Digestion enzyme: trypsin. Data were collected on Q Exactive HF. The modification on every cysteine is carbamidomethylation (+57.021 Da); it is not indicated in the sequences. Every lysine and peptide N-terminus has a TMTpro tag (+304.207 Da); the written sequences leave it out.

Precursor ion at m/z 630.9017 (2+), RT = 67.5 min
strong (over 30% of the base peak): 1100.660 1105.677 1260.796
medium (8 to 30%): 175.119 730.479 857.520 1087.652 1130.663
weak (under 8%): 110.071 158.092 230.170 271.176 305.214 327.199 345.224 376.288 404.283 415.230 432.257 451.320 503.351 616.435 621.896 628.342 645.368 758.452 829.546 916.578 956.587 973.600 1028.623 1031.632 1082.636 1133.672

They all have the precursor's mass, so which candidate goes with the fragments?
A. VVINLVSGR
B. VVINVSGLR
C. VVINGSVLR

VVINVSGLR, candidate B. b and y ion matches: 8 for A, 13 for B and 9 for C.

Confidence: very high, 99%
Assigned peaks: 175.119 = y1, 345.224 = y3, 432.257 = y4, 645.368 = y6, 758.452 = y7, 857.520 = y8, 404.283 = b1, 503.351 = b2, 616.435 = b3, 730.479 = b4, 829.546 = b5, 916.578 = b6, 973.600 = b7, 158.092 = y1-NH3, 271.176 = y2-NH3, 415.230 = y4-NH3, 628.342 = y6-NH3, 376.288 = a1, 621.896 = precursor-H2O 2+, 1260.796 = precursor, 305.214 = tag ion